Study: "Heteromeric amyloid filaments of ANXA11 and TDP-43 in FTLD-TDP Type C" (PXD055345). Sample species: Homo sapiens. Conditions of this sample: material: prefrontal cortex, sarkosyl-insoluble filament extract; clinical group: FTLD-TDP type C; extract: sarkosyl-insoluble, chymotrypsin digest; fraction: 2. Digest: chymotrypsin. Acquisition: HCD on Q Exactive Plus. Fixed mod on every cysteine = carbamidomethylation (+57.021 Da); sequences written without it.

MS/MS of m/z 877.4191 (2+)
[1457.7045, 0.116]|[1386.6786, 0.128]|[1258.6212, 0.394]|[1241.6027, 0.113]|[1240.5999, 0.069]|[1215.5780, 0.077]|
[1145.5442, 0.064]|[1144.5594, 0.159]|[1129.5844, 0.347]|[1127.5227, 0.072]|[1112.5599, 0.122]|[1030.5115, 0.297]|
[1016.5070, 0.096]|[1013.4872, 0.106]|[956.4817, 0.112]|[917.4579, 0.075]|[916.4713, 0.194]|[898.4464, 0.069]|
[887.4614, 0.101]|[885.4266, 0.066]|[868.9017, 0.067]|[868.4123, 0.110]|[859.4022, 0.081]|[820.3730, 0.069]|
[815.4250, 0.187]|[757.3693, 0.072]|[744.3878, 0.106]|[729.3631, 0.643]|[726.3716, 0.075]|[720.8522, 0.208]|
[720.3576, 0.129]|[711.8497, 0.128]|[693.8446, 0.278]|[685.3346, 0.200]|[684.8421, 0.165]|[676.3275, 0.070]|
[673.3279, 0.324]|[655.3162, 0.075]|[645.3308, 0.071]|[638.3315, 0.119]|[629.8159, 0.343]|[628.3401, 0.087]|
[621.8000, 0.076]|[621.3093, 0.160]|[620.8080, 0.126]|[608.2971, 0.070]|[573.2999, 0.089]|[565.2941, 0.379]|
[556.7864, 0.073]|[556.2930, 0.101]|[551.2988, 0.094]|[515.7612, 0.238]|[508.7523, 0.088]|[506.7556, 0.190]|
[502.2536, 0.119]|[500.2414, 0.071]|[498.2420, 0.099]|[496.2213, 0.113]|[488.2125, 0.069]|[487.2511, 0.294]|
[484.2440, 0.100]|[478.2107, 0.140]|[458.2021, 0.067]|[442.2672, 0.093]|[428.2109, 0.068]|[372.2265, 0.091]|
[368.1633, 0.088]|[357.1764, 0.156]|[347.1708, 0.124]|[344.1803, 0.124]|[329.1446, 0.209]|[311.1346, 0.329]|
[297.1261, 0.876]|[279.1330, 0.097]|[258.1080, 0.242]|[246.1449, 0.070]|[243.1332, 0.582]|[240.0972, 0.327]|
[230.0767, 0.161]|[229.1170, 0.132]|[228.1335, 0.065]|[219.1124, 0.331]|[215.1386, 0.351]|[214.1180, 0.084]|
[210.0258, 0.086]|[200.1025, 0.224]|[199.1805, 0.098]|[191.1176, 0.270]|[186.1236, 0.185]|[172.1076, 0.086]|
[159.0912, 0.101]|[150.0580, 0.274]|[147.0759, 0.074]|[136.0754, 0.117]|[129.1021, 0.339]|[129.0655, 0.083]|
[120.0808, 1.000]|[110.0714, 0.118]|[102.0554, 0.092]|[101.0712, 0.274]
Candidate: LETSAKNATNVEQAFM (90%)
Theoretical neutral mass: 1752.8352 Da; Intensity explained: 72%; Cleavages seen: 12 of 15; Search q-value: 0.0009; Observed mass: 1752.824 Da; Cleavage: one end was not made by the enzyme; Residues whose order the peaks leave open: L1-E2, S4-A5, K6-N7
Annotation:
150.06  y1
297.13  y2
368.16  y3
496.22  y4
243.13  b2
344.18  b3
502.25  b5
744.39  b7
815.43  b8
916.47  b9
1030.51  b10
515.76  b10++
1129.58  b11
565.29  b11++
1258.62  b12
629.82  b12++
1386.68  b13
693.84  b13++
729.36  b14++
478.21  y4-H2O
484.24  b5-H2O
726.37  b7-H2O
1013.49  b10-NH3
506.76  b10-H2O++
1112.56  b11-NH3
556.29  b11-H2O++
556.79  b11-NH3++
1241.60  b12-NH3
620.81  b12-H2O++
684.84  b13-H2O++
685.33  b13-NH3++
720.36  b14-H2O++
720.85  b14-NH3++
215.14  a2
868.41  precursor-H2O++
868.90  precursor-NH3++
172.11  int QA-CO
186.12  int NV-CO
191.12  int AF-CO
200.10  int QA
214.12  int NV
219.11  int AF
229.12  int VE
240.10  int EQ-H2O
258.11  int EQ
311.13  int EQA-H2O
329.14  int EQA
347.17  int QAF
357.18  int VEQ
428.21  int VEQA
101.07  imm(Q)
102.06  imm(E)
120.08  imm(F)
621.31  b12-H2O++ isotope